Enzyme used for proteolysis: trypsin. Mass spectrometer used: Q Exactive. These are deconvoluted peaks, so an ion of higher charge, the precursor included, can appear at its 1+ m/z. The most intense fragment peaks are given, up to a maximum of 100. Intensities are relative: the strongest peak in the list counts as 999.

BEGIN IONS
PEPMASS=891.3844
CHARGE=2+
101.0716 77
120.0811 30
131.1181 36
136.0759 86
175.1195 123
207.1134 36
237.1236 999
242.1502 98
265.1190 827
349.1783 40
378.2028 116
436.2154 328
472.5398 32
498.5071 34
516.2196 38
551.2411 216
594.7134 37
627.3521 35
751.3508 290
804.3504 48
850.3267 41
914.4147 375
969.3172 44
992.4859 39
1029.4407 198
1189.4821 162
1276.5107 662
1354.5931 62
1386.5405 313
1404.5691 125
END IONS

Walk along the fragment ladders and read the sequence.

The neutral mass is 1780.754 Da for the 2+ precursor at m/z 891.3844.

y series, C-terminal residue first, counted from water plus a proton (19.018):
y1 175.1195: +156.1017 = R
y3 349.1783: +174.0588 = a gap consistent with S + S
y4 436.2154: +87.0371 = S
y5 551.2411: +115.0257 = D
y7 751.3508: +200.1097 = a mass that would fit L/I + S, or T + V
y8 914.4147: +163.0639 = Y
y9 1029.4407: +115.0260 = D
y10 1189.4821: +160.0414 = C(+57.02)
y11 1276.5107: +87.0286 = S
y12 1404.5691: +128.0584 = Q
From the end of the y ladder to the whole peptide (MH+): 377.19 = an unassigned stretch

Start at 1.007 (a proton) and follow the b series from the N-terminus:
b2 265.1190: +264.1117 = a mass that would fit T + Y
b3 378.2028: +113.0838 = L/I

Combined: [264.1117]LQSC[Carbamidomethyl]DY[200.1097]DS[174.0588]R. These steps give only the mass of each gap. L stands for leucine or isoleucine, which have the same mass.

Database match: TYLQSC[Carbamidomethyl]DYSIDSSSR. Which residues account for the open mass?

TY weighs 264.111, for the gap of 264.1117.
SI weighs 200.116, for the gap of 200.1097.
SS weighs 174.064, for the gap of 174.0588.
Its calculated mass is 1780.757 Da, and the precursor gives 1780.754.

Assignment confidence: confident
Peak identities: y1 = 175.1195, y3 = 349.1783, y4 = 436.2154, y5 = 551.2411, y7 = 751.3508, y8 = 914.4147, y9 = 1029.4407, y10 = 1189.4821, y11 = 1276.5107, y12 = 1404.5691, b2 = 265.1190, b3 = 378.2028, y12-H2O = 1386.5405, b7-H2O = 850.3267, a2 = 237.1236, internal LQ = 242.1502, immonium Q = 101.0716, immonium Y = 136.0759